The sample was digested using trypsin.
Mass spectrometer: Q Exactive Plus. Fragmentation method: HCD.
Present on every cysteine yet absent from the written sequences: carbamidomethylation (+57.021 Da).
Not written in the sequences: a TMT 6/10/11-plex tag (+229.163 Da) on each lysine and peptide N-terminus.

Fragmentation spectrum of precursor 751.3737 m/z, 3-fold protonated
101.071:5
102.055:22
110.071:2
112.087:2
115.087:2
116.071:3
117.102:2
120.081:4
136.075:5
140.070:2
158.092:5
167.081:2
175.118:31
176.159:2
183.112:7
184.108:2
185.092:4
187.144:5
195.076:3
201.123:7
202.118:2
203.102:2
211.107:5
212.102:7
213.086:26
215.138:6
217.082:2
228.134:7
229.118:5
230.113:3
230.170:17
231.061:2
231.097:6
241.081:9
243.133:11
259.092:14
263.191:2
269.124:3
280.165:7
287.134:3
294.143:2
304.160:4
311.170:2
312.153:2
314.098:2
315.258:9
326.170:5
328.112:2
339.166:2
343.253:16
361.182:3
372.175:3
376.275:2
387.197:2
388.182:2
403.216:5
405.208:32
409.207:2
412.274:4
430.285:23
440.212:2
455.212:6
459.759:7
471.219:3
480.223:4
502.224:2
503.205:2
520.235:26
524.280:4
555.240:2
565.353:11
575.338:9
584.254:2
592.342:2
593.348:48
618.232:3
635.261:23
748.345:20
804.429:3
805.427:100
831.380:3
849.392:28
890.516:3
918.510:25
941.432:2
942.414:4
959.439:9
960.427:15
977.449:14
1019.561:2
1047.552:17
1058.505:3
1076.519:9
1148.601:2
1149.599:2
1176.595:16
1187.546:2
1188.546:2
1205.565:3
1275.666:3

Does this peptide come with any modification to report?
No modification to report.

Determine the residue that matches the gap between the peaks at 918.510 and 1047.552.
For a gap of 129.042, the match is glutamate (E), with residue mass 129.043.

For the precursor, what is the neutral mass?
2251.099 Da; that is (m/z − 1.00728) times 3.

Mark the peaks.
101.071  immonium Q
102.055  immonium E
112.087  immonium R-17
136.075  immonium Y
158.092  y_1-17
175.118  y_1
185.092  PD-28 internal
187.144  TL-28 internal
201.123  DL-28 internal
202.118  QT-28 internal
203.102  TE-28 internal
212.102  QT-18 internal
213.086  PD internal
215.138  TL internal
217.082  DT internal
228.134  VQ internal
229.118  DL internal
230.113  QT internal
230.170  cleaved tag
231.061  DD internal
231.097  TE internal
241.081  EE-18 internal
243.133  LE internal
259.092  EE internal
287.134  y_2-17
304.160  y_2
315.258  a_1
326.170  PDL internal
343.253  b_1
372.175  LEE internal
387.197  y_3-18
388.182  y_3-17
405.208  y_3
412.274  b_2-18
430.285  b_2
455.212  PDLE internal
480.223  y_8-18^2+
502.224  y_4-18
503.205  y_4-17
520.235  y_4
565.353  a_3
575.338  b_3-18
584.254  PDLEE internal
593.348  b_3
618.232  y_5-17
635.261  y_5
748.345  y_6
805.427  b_5
831.380  y_7-18
849.392  y_7
890.516  a_6
918.510  b_6
959.439  y_8-18
960.427  y_8-17
977.449  y_8
1019.561  a_7
1047.552  b_7
1058.505  y_9-18
1076.519  y_9
1148.601  a_8
1149.599  a_8 M+1
1176.595  b_8
1187.546  y_10-18
1188.546  y_10-18 M+1
1205.565  y_10
1275.666  b_9

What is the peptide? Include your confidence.
ISYPDLEEVQTLDDTER
How sure: firm, 99%

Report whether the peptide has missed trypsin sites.
None were missed.

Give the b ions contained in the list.
b1, b2, b3, b5, b6, b7, b8 and b9.